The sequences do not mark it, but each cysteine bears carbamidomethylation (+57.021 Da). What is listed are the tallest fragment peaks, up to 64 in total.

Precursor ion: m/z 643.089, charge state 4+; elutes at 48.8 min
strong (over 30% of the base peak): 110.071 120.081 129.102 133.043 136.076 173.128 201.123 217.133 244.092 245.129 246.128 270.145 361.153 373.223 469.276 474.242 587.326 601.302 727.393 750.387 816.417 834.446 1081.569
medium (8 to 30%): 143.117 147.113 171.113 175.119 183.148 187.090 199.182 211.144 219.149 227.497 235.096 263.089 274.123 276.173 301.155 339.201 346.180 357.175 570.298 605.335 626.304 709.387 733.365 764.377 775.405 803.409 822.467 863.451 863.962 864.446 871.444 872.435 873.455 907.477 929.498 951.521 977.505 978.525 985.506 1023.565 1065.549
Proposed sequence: APSMGAKSLCIPFKPLCELPPGAK
Confidence in the match: probable, 90%
Alternatives: nothing close
Elemental formula: C115H189N29O31S3 | Bonds covered: 9 of 23 | Peptide ends: one end was not made by the enzyme
Matched peaks: 120.081 F immonium | 129.102 y1-H2O | 133.043 C(cam) immonium | 147.113 y1 | 201.123 y2-NH3 | 361.153 internal SLC | 373.223 internal PFK | 469.276 y5 | 605.335 y11++ | 626.304 b7-NH3 | 709.387 y19+++ | 727.393 y13++ | 733.365 b20+++ | 863.962 y15++ | 871.444 y8 | 985.506 b18-H2O++ | 1081.569 y10

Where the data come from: Sample from Bos taurus. Peptides were produced with trypsin as the protease. Spectra were recorded on Q Exactive HF using HCD fragmentation.